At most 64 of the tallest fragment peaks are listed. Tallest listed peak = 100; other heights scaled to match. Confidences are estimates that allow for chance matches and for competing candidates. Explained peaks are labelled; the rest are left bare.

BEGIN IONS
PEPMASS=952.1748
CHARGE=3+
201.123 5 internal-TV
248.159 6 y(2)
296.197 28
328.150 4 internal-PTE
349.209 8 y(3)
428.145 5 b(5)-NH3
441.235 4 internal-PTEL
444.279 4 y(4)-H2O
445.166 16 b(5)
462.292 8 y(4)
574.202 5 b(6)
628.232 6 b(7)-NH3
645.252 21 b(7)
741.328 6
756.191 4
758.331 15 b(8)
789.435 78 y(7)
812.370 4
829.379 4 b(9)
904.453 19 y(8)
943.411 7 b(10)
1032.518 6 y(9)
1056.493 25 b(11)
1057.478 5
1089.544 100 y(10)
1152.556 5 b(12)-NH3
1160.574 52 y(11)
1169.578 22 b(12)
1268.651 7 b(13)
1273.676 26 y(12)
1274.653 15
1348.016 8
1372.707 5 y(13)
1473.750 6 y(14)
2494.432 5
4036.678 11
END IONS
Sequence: DGSNAEAIANLLVLTVIAGQDPTELTTK
Probability: 0.99
Molecular formula: C123H208N32O45
Theoretical neutral mass: 2853.4971 Da
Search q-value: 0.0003
Protein's organism: Verticillium dahliae
Precursor neutral mass: 2853.503 Da

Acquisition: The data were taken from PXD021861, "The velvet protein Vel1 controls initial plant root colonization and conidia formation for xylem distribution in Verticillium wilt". The origin of the sample is Verticillium dahliae JR2. Experimental condition: strain: JR2; material: mycelium; medium: potato dextrose medium; time: 72 h growth; extract: GFP-Trap affinity pull-down. Digestion was done with trypsin. Instrument used: Q Exactive HF. The peak lists were processed by MaxQuant, which moves fragments of known charge to their 1+ m/z.